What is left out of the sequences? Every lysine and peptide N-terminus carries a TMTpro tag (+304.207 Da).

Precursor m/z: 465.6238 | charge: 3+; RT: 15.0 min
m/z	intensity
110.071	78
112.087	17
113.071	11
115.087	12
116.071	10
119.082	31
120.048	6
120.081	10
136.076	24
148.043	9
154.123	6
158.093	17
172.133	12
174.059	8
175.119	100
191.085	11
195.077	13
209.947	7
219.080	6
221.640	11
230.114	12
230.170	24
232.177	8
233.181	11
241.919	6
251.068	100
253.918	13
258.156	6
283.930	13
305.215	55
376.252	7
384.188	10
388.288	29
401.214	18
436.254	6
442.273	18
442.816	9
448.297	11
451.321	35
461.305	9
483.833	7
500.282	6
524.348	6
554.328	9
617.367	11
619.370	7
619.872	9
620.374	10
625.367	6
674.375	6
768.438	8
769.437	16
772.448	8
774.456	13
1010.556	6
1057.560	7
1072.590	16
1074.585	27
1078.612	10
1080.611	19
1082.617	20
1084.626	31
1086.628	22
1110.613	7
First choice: SAKVPER (85%)
Modified residues: only the fixed ones; Calculated monoisotopic mass: 1393.8538 Da; Error: -3.1 ppm; Explained intensity: 22%; Cleavages seen: 3 of 6; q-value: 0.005; Organism: Homo sapiens; Precursor neutral mass: 1393.850 Da; Residues the ladder does not order: S1-K3, P5-E6
What each peak is:
112.087,immonium R-17
158.093,y1-17
175.119,y1
305.215,intact tag
384.188,y3-17
401.214,y3
448.297,b3(2+)
500.282,y4

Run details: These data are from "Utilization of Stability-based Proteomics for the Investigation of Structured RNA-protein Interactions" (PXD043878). Species of origin: Homo sapiens. Sample conditions: strain: LNCaP; material: nuclear lysate. Peptides were generated by digestion with trypsin. Setup: Orbitrap Exploris 480, HCD.